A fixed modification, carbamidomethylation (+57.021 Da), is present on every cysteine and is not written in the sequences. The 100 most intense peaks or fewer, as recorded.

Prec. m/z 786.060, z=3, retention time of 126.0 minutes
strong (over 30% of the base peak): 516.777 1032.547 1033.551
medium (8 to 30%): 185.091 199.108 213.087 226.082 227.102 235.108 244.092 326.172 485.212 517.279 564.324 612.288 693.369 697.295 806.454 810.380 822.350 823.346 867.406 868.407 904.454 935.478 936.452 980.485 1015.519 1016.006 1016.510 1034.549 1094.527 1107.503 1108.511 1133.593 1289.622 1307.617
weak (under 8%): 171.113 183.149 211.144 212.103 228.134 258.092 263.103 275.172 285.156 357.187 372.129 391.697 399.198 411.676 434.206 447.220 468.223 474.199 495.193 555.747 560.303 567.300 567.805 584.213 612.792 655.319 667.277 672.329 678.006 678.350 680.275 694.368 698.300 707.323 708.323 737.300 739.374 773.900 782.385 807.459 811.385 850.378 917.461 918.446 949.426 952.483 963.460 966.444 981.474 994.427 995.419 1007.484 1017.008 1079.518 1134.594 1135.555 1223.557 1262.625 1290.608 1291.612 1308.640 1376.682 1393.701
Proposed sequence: IPDPCNIGLNETPEIENRFK (highly likely)
Molecular formula: C102H162N28O34S; Theoretical neutral mass: 2355.1529 Da; Bond coverage: 12 of 19; Source protein: ATP synthase subunit d, mitochondrial (atp-5, Q17763); Residues: 158-177; Measured neutral mass: 2355.158 Da
Ions assigned: [(171.113, "internal IG"), (183.149, "a2"), (185.091, "internal PD-CO"), (199.108, "internal TP"), (211.144, "b2"), (213.087, "internal PD"), (226.082, "internal NE-H2O"), (227.102, "internal PE"), (228.134, "internal NI"), (244.092, "internal NE"), (258.092, "internal PC"), (285.156, "internal NIG"), (326.172, "b3"), (516.777, "y8 2+"), (517.279, "y8 2+ 13C"), (564.324, "y4"), (567.300, "y9 2+"), (567.805, "y9 2+ 13C"), (584.213, "internal PDPCN"), (655.319, "internal PCNIGL"), (680.275, "b6-NH3"), (693.369, "y5"), (694.368, "y5 13C"), (697.295, "b6"), (698.300, "b6 13C"), (739.374, "internal PEIENR"), (773.900, "y13 2+"), (782.385, "a7"), (806.454, "y6"), (807.459, "y6 13C"), (810.380, "b7"), (811.385, "b7 13C"), (850.378, "b8-NH3"), (867.406, "b8"), (868.407, "b8 13C"), (963.460, "b9-NH3"), (980.485, "b9"), (1007.484, "y17-NH3 2+"), (1015.519, "y8-NH3"), (1016.006, "y17 2+"), (1016.510, "y17 2+ 13C"), (1017.008, "y17 2+ 13C2"), (1032.547, "y8"), (1033.551, "y8 13C"), (1034.549, "y8 13C2"), (1094.527, "b10"), (1133.593, "y9"), (1134.594, "y9 13C"), (1223.557, "b11"), (1262.625, "y10"), (1376.682, "y11")]

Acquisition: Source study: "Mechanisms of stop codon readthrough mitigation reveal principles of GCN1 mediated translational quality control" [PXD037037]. Species in the dataset: Caenorhabditis elegans and Homo sapiens. Enzyme: trypsin. MS instrument: Q Exactive HF | fragmentation: HCD.